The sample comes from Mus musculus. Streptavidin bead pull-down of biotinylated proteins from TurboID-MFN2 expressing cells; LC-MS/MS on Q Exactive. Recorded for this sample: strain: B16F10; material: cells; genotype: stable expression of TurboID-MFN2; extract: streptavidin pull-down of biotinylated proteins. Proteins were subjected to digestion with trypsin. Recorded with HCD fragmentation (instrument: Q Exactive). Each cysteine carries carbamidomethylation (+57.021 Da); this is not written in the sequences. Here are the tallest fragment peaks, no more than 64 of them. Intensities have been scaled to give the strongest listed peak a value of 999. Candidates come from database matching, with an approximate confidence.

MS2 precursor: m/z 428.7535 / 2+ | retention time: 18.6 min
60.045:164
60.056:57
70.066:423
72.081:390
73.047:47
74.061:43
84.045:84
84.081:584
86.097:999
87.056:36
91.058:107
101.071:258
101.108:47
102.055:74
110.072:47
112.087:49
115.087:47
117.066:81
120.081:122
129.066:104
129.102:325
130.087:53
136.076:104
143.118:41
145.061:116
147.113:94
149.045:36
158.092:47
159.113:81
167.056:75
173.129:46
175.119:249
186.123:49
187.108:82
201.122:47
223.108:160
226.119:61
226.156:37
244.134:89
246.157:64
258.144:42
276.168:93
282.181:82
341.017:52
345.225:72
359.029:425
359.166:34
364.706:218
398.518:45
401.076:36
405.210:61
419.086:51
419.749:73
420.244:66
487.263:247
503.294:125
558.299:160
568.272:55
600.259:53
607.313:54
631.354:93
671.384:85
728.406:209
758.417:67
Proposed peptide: KPQGTVAR, 0.99
Error: -0.2 ppm; Explained intensity: 39%; Bond coverage: 6 of 7; Precursor neutral mass: 855.492 Da; Peptide ends: one end was not made by the enzyme; Stretches of unproven order: G4-T5
Annotation: imm. P = 70.066, imm. V = 72.081, imm. T = 74.061, imm. Q-NH3 = 84.045, imm. K-NH3 = 84.081, imm. Q = 101.071, a1 = 101.108, imm. R-NH3 = 112.087, y1-NH3 = 158.092, y1 = 175.119, b2 = 226.156, y2 = 246.157, int GTV = 258.144, y3 = 345.225, y7++ = 364.706, prec-H2O++ = 419.749, prec-NH3++ = 420.244, y5 = 503.294, y6 = 631.354, y7 = 728.406